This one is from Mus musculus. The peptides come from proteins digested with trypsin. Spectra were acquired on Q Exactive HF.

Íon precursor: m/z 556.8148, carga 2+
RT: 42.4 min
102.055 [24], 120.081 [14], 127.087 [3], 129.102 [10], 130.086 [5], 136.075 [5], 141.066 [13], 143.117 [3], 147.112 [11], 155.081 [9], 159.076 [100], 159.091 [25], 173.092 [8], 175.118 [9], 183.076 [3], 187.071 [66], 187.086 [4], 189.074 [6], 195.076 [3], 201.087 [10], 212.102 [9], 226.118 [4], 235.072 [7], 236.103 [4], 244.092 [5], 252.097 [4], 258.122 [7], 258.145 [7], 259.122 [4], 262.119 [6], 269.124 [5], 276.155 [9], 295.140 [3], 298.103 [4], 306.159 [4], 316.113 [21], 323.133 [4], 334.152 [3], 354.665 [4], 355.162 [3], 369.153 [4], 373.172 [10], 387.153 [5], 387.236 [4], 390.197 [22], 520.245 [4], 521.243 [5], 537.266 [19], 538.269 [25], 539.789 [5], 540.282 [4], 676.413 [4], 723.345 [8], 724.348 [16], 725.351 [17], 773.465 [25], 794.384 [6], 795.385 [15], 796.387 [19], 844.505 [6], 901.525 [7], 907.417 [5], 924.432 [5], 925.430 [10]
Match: NPGAPFQIIR, 90%
Elemental formula: C51H81N15O13 | Precursor error: +1.1 ppm | Explained intensity: 14% | Backbone bonds with an ion: 5 of 9 | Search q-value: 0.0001 | Source protein: N-acetyltaurine hydrolase (Pter, Q60866) | Position in protein: 205-214 | Neutral mass: 1111.615 Da
Annotated peaks: 175.12 (y1) | 676.41 (y5) | 773.47 (y6) | 387.24 (y6(2+)) | 844.51 (y7) | 901.53 (y8) | 212.10 (b2) | 269.12 (b3) | 195.08 (b2-NH3) | 252.10 (b3-NH3) | 323.13 (b4-NH3) | 120.08 (F immonium)